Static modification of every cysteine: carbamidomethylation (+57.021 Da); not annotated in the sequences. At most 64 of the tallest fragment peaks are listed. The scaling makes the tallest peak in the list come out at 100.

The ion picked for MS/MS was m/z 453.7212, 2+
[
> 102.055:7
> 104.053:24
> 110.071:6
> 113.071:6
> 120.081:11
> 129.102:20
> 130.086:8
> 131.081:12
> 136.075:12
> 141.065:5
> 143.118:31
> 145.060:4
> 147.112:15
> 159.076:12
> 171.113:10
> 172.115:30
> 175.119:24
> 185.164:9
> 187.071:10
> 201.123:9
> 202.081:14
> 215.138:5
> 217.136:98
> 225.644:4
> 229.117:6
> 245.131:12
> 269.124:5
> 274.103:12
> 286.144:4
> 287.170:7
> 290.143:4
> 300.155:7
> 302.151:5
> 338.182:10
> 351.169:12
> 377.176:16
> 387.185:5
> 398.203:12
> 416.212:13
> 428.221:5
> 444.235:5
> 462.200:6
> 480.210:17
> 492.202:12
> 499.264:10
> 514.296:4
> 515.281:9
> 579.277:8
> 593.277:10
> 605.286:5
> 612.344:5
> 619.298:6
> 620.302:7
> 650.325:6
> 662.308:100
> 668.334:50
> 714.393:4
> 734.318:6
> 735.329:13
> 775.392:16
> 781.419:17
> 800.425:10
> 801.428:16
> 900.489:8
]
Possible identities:
1. MIGLDSDR - 99%
Elemental formula: C36H63N11O14S
Calculated monoisotopic mass: 905.4277 Da
Cleavages seen: 7 of 7
Assigned peaks: imm. M (104.053) | y1 (175.119) | a2 (217.136) | b2 (245.131) | y2 (290.143) | b3 (302.151) | y3 (377.176) | y4 (492.202) | y5 (605.286) | y6 (662.308) | y7 (775.392)
Probably co-isolated: ASGEIVSTLAGHSK/3 at m/z 452.91, with y1 (147.112) | b2 (159.076) | y4 (428.221) | y5 (499.264) | y6 (612.344) | y8 (800.425)

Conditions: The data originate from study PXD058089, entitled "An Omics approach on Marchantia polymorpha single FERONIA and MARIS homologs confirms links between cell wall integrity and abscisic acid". Biological source: Marchantia polymorpha. Experimental condition: run type: fraction series; material: thallus with rhizoids; pooled conditions: Tak-1, Tak-2, Mpfer-1, Mpmri-1; extract: strong cation exchange fractionation; fraction: SCX fraction 7. For digestion, trypsin was used. How were the spectra acquired? On Q Exactive Plus, using HCD.